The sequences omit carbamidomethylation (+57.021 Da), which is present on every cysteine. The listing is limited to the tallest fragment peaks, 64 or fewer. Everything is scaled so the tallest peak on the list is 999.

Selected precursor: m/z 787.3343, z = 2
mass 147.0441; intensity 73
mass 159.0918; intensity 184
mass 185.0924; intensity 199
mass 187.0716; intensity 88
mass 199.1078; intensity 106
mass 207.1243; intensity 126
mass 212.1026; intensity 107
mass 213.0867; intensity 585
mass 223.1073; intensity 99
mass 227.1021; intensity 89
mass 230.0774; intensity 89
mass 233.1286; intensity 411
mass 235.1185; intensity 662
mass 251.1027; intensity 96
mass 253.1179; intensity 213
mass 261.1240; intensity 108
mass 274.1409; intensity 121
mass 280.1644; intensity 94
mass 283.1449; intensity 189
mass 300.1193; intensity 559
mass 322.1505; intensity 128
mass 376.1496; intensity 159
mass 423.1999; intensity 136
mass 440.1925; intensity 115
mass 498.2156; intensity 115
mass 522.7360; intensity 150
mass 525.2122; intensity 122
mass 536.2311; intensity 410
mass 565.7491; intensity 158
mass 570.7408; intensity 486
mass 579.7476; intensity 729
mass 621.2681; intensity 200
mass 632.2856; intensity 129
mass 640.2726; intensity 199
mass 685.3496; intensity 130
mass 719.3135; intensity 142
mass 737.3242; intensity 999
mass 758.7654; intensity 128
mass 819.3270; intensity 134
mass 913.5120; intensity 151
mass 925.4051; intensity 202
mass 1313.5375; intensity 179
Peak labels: 159.0918 imm W; 185.0924 int(PD-CO); 199.1078 int(TP); 207.1243 int(PH-CO); 213.0867 int(PD); 223.1073 int(SY-CO); 233.1286 a2; 235.1185 int(PH); 251.1027 int(SY); 253.1179 y2; 261.1240 b2; 300.1193 int(PDS); 322.1505 int(PHS); 376.1496 b3; 423.1999 int(STPH); 536.2311 b9²⁺; 570.7408 b10-H2O²⁺; 579.7476 b10²⁺; 632.2856 int(PHSYF); 640.2726 y5; 719.3135 y6-H2O; 737.3242 y6; 819.3270 b7-H2O; 925.4051 y8; 1313.5375 y11
Suggested sequence: YPDSWSTPHSYFS - 0.99
Modified residues: none
Chemical formula: C74H92N16O23
Calculated mass: 1572.6521 Da
Mass error: +1.2 ppm
Share of listed intensity explained: 78%
Backbone bonds with an ion: 8 of 12
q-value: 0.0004
Protein: Interleukin-12 subunit beta (Il12b, P43432)
Position in protein: 255-267
Observed mass: 1572.654 Da

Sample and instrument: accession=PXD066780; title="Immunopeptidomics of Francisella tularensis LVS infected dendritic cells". The peptides were not produced by a protease digestion step. The spectra were recorded on Q Exactive.